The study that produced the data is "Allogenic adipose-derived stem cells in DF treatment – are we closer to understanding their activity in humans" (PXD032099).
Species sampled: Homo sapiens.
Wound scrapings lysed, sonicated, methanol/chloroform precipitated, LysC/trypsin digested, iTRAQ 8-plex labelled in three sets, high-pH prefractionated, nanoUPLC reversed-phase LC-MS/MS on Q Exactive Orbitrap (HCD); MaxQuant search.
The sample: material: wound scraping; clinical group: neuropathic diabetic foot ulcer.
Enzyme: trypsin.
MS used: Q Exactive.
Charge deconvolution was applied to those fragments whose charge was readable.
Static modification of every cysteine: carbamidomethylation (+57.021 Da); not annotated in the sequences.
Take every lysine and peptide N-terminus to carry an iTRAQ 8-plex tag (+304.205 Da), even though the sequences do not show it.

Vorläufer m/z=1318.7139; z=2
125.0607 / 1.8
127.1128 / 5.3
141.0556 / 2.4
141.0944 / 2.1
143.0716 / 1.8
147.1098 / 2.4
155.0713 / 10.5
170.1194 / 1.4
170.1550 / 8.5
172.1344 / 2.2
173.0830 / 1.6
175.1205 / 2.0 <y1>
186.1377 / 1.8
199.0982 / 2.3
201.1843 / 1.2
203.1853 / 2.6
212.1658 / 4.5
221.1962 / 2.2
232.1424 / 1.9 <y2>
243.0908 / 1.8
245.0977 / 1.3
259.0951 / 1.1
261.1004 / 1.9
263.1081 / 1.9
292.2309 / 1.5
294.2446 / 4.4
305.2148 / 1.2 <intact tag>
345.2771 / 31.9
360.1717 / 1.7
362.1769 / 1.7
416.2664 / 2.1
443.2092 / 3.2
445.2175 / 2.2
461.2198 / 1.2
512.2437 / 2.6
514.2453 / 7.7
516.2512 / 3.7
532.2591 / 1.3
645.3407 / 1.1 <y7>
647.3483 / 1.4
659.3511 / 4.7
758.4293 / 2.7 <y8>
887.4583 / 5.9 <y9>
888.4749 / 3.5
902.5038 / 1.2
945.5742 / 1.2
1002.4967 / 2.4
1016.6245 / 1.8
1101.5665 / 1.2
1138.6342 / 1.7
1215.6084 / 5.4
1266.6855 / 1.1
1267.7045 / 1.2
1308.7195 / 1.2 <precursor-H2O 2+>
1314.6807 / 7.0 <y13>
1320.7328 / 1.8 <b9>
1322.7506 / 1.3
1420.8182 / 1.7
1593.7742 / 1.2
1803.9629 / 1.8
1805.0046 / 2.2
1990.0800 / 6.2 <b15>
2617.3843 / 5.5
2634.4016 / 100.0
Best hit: FAQLELSRAGLEQELEAGVGGR as its M+2 isotope
Estimated probability: 0.60
Alternative assignments: other - 0.40